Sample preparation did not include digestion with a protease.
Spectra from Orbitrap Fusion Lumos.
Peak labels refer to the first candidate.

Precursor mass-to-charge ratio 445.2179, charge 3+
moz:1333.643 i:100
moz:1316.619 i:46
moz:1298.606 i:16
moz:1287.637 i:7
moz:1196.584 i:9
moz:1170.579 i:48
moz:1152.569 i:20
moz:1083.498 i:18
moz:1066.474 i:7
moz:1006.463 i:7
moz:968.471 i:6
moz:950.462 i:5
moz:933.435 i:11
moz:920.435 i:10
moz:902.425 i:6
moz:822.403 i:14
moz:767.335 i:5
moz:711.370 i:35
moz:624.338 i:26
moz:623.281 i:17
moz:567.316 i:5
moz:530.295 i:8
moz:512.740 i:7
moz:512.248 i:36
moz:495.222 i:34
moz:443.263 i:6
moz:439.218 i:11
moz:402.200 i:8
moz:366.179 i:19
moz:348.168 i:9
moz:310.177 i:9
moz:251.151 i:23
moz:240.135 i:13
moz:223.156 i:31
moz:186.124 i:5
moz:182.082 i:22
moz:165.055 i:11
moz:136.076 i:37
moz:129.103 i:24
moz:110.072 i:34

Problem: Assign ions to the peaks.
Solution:
ion	m/z
prec	1333.643
immonium Y	136.076
y6	711.370
b4	495.222
immonium H	110.072
a2	223.156
y5	624.338
b2	251.151
y1	182.082
b10	1152.569
b3	366.179
y9	1083.498
b5	623.281
y7-NH3	822.403
y3	439.218
y10	1196.584
y2	310.177
b3-H2O	348.168
int. SGKE	402.200
y9-NH3	1066.474
b9-H2O	1006.463
b9(2+)	512.740
y8	968.471
int. GKEK	443.263
b7	767.335
y4	567.316
y8-H2O	950.462
int. GK	186.124

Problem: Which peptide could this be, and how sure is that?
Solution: HIDEQSGKEKY (prob. 99%)

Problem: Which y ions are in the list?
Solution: y1, y2, y3, y4, y5, y6, y8, y9 and y10.

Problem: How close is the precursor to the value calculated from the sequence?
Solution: Calculated m/z: 445.2176; error: +0.7 ppm.